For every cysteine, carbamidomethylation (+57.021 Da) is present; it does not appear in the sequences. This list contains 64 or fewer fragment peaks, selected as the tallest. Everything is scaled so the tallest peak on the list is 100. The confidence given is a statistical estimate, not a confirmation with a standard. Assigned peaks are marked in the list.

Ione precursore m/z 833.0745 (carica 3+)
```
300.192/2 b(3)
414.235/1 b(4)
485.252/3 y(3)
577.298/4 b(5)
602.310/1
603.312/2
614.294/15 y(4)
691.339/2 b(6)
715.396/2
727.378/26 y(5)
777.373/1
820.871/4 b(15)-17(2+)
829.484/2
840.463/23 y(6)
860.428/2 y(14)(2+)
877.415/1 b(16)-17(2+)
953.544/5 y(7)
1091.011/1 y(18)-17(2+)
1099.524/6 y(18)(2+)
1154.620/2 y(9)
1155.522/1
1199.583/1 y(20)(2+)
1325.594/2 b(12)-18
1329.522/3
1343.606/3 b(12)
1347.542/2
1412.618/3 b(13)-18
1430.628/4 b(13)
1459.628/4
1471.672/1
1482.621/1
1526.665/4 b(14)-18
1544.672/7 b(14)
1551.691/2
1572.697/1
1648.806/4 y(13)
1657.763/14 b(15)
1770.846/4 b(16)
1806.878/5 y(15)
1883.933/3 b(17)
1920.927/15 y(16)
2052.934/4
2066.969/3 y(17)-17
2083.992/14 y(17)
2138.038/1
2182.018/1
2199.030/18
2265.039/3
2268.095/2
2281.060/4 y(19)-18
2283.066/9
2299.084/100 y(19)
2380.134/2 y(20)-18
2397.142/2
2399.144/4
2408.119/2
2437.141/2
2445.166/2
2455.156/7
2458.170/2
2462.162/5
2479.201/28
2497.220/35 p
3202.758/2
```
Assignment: VVTNYNSAHDQNSNLLIEYFR
Match confidence: 0.99
Also possible: nothing close
Mods: none | Elemental formula: C110H165N31O36 | Theoretical neutral mass: 2496.2034 Da | Mass error: -0.7 ppm | Explained intensity: 73% | Backbone bonds with an ion: 15 of 20 | From protein: Protein-glutamine gamma-glutamyltransferase 2 (TGM2, P21980) | Protein's organism: Homo sapiens | Precursor neutral mass: 2496.202 Da | Order not fixed by the main ion series: H9-N12, Y19-R21

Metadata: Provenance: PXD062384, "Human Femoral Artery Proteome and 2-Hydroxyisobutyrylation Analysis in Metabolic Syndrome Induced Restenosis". The sample material stems from Homo sapiens. The proteins were cleaved with trypsin. Source instrument: timsTOF Pro. Where isotope peaks gave a fragment's charge, it was converted to its singly charged m/z.